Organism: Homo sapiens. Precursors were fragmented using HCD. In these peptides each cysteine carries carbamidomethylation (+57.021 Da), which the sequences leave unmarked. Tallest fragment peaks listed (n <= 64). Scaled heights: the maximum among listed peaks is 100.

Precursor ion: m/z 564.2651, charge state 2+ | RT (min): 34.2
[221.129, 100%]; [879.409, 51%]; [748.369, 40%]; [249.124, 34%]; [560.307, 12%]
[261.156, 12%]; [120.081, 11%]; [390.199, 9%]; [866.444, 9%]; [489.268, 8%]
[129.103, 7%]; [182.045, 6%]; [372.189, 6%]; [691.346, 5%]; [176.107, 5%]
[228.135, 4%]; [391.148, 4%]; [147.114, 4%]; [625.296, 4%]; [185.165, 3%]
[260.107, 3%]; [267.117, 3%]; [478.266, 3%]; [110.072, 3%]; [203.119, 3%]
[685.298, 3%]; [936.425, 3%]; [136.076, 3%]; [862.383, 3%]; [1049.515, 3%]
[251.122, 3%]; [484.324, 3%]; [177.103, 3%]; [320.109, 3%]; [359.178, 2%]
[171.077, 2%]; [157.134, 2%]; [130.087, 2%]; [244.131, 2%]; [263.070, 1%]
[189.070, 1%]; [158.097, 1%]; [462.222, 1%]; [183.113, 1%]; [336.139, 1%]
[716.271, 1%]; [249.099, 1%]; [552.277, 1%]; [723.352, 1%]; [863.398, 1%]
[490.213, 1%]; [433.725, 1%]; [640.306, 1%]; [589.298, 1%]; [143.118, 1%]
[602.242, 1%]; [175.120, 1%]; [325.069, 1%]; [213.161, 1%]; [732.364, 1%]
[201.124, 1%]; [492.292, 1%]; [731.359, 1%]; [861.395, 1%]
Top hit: TFMGMAVENK
Chance of being right: 0.99
Other possibilities: n/a
Mods: none; Calculated mass: 1126.5151 Da; Precursor error: +0.5 ppm; Matched intensity: 77%; Neutral mass: 1126.516 Da
Identified fragments:
y1 147.114
y2 261.156
y3 390.199
y4 489.268
y5 560.307
y6 691.346
y7 748.369
y8 879.409
b2 249.124
y1-H2O 129.103
y1-NH3 130.087
y2-NH3 244.131
y3-H2O 372.189
y8-H2O 861.395
y8-NH3 862.383
a2 221.129
MG internal 189.070
GMA internal 260.107
MGM internal 320.109
FMG internal 336.139
GMAV internal 359.178
MGMA internal 391.148
imm. F 120.081